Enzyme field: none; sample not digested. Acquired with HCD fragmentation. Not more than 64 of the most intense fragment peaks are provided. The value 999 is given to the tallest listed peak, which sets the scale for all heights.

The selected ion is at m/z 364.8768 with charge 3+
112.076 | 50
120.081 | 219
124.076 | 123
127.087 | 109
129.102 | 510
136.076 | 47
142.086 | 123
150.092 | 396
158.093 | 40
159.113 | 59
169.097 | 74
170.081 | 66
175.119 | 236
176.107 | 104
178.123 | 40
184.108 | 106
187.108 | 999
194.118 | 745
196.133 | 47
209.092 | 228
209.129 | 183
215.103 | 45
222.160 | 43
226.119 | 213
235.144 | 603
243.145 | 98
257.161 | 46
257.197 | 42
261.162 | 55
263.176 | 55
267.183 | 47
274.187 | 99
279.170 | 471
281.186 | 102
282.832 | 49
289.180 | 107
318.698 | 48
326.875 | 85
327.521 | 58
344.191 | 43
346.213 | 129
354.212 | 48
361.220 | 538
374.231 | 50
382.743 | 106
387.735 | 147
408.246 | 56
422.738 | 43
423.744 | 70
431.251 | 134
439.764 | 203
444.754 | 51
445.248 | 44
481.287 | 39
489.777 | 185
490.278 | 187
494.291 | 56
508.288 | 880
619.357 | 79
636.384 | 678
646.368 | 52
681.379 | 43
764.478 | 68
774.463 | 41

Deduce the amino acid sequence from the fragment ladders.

At charge 3+, a precursor m/z of 364.8768 gives a neutral mass of 1091.609 Da.

y series, C-terminal residue first, counted from water plus a proton (19.018):
y1 175.119: +156.101 = R
y2 274.187: +99.068 = V
y3 361.220: +87.033 = S
y4 508.288: +147.068 = F
y5 636.384: +128.096 = K
y6 764.478: +128.094 = K
From the final y ion to the full peptide (MH+): 328.14 = residues left unassigned

Reading, N- to C-terminus: <328.14>KKFSVR (unresolved stretches are given as masses).

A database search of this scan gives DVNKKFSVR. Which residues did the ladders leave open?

- DVN: calculated 328.138, observed 328.14
Whole peptide: calculated 1091.609 Da, measured 1091.609.

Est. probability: 99%
Fragment matches: 120.081 imm F, 158.093 y1-NH3, 175.119 y1, 187.108 a2, 215.103 b2, 243.145 NK internal, 257.161 y2-NH3, 257.197 KK internal, 274.187 y2, 318.698 y5++, 344.191 y3-NH3, 361.220 y3, 374.231 y6-NH3++, 382.743 y6++, 431.251 y7-NH3++, 439.764 y7++, 490.278 y4-H2O, 508.288 y4, 619.357 y5-NH3, 636.384 y5, 764.478 y6